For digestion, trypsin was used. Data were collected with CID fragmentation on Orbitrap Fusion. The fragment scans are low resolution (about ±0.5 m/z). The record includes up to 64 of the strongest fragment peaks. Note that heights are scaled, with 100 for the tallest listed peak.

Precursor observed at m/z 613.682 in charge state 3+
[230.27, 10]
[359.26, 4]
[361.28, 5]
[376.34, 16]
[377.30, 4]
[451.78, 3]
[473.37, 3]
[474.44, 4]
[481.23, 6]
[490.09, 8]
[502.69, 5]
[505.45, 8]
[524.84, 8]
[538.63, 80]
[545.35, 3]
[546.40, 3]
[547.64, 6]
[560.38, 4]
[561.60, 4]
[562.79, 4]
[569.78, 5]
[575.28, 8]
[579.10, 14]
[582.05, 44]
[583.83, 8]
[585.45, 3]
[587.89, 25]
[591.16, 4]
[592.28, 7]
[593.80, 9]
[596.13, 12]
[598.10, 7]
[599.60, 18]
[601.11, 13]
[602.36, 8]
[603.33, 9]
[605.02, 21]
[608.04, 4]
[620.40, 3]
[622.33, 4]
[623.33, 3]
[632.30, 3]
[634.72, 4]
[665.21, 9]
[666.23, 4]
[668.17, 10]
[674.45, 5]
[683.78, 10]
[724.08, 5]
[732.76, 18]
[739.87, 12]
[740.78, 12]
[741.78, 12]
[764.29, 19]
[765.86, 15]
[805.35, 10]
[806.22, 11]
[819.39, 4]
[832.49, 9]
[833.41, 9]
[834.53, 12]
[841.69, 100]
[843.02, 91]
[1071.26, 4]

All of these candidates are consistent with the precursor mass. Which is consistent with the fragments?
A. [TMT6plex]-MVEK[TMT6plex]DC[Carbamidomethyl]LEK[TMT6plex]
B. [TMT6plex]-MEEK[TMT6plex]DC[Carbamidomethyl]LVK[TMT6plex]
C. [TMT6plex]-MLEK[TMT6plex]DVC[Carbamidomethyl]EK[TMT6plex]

Answer: C
Series b and y, matched ions: 7 for A, 6 for B and 14 for C.

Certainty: almost certain
Ion assignments: 538.63 -> b5++; 587.89 -> b6++; 764.29 -> y4+; 732.76 -> b8++; 376.34 -> y1+; 739.87 -> y8++; 683.78 -> y7++; 668.17 -> b7++; 665.21 -> y3+; 603.33 -> b3+; 575.28 -> a3+; 361.28 -> b1+; 666.23 -> y3+ 13C; 377.30 -> y1+ 13C